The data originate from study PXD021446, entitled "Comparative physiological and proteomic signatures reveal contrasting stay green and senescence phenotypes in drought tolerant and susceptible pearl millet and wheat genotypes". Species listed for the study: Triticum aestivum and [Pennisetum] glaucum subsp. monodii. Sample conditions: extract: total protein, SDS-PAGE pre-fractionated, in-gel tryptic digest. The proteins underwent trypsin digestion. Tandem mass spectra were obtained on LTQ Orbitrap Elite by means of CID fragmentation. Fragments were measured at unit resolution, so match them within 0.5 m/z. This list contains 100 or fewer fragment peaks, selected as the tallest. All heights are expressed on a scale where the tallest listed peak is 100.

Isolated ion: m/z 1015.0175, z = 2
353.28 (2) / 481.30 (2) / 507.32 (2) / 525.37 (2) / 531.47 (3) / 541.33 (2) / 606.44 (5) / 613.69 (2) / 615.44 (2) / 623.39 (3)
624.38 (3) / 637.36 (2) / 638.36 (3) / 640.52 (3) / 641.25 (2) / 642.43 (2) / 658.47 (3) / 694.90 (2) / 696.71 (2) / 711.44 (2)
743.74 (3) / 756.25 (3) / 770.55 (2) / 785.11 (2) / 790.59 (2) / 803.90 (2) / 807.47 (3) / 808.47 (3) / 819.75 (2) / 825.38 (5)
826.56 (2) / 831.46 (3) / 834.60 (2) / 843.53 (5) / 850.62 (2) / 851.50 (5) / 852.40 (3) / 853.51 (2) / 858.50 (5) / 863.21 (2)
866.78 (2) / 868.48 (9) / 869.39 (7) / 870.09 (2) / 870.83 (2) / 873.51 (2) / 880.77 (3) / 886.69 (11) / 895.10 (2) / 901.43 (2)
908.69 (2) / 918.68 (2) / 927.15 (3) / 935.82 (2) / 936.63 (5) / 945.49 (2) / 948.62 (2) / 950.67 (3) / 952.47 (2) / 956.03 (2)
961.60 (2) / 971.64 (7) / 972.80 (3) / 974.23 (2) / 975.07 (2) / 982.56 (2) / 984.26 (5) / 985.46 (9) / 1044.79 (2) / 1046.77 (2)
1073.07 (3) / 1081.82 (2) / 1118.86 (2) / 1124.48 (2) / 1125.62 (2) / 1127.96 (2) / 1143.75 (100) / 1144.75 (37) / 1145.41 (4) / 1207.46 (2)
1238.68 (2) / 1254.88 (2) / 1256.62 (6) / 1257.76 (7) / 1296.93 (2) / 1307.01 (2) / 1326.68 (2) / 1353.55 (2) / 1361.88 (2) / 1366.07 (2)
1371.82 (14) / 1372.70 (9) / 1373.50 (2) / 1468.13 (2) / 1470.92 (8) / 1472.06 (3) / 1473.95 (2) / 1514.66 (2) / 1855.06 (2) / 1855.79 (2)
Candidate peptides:
  (carb)-DNGTKVDIPSTDLVEQVR - low, 60%
  DNGTK(carb)VDIPSTDLVEQVR - very low, 25%
Precursor neutral mass: 2028.020 Da
Annotation, taking the likeliest candidate: 640.52 b6-H2O; 658.47 b6; 743.74 y6; 756.25 b7-NH3; 868.48 b8-H2O; 886.69 b8; 1046.77 y9; 1125.62 y10-H2O; 1143.75 y10; 1144.75 y10 isotope; 1371.82 y12; 1372.70 y12 isotope; 1470.92 y13; 1472.06 y13 isotope; 1855.06 b17